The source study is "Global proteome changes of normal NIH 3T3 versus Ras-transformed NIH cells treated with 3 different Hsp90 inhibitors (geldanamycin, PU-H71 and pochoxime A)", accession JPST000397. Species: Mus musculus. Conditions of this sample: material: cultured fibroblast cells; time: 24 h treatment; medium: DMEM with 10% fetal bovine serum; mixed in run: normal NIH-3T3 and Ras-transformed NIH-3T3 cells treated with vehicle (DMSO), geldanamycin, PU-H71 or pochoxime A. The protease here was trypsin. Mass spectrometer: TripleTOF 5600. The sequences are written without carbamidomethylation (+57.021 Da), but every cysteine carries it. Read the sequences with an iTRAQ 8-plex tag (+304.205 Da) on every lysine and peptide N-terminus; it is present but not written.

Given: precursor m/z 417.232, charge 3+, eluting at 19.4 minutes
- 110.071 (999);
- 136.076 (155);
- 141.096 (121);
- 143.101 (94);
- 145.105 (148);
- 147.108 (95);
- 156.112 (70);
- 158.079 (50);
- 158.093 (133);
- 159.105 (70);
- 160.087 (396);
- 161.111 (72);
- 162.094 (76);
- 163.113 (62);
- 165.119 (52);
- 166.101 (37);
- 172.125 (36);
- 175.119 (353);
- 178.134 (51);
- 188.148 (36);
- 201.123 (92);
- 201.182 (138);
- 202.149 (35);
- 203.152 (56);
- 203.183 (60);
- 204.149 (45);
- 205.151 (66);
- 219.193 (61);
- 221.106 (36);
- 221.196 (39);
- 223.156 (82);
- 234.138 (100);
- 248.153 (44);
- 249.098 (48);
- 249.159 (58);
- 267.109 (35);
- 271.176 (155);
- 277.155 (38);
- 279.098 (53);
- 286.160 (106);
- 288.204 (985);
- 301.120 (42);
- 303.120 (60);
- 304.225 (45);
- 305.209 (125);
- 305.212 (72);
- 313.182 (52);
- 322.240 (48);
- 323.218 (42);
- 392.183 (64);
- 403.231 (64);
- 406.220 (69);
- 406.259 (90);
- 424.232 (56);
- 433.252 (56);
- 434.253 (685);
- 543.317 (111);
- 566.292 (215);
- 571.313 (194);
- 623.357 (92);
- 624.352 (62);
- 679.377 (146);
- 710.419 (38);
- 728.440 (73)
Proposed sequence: EHIYDLR (confidence 0.99)
Mods: only the fixed ones
Monoisotopic mass: 1248.6769 Da
Bonds covered: 6 of 6
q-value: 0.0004
Measured neutral mass: 1248.674 Da
Ions assigned:
110.071  immonium H
288.204  y2
434.253  b1
175.119  y1
566.292  y4
571.313  b2
136.076  immonium Y
271.176  y2-NH3
679.377  y5
158.093  y1-NH3
543.317  a2
286.160  b2(2+)
406.259  a1
305.212  tag ion
403.231  y3
392.183  int IYD
424.232  b4(2+)
279.098  int YD
277.155  b2-H2O(2+)